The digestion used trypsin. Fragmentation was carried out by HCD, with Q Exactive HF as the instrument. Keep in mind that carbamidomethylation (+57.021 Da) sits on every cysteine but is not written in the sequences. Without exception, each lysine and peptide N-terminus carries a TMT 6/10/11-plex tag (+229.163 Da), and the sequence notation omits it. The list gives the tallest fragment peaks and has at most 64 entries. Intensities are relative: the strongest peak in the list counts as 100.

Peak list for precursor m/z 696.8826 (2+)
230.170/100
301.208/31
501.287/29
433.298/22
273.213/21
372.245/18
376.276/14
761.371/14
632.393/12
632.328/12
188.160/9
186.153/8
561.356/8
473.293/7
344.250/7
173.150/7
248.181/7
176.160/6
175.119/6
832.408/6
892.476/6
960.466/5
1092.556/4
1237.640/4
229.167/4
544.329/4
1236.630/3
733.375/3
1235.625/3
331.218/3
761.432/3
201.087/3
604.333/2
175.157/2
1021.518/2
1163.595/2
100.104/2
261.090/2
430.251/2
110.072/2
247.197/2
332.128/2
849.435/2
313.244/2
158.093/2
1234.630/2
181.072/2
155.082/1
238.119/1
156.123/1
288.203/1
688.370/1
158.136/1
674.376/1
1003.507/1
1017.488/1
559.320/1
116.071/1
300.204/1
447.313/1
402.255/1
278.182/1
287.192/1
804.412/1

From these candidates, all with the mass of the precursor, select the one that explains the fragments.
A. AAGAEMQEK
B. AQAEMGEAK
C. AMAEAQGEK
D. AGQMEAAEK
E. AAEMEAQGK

AAEMEAQGK, choice E. For the b and y ions, the match counts are 6 for A, 5 for B, 6 for C, 4 for D and 16 for E.

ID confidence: 99%
Fragment annotation:
376.276 y1
433.298 y2
561.356 y3
632.393 y4
761.432 y5
892.476 y6
1021.518 y7
1092.556 y8
301.208 b1
372.245 b2
501.287 b3
632.328 b4
761.371 b5
832.408 b6
960.466 b7
1017.488 b8
544.329 y3-NH3
1003.507 y7-H2O
273.213 a1
344.250 a2
473.293 a3
604.333 a4
733.375 a5
804.412 a6
688.370 precursor-NH3²⁺
201.087 int. AE
261.090 int. EM
332.128 int. AEM
230.170 intact tag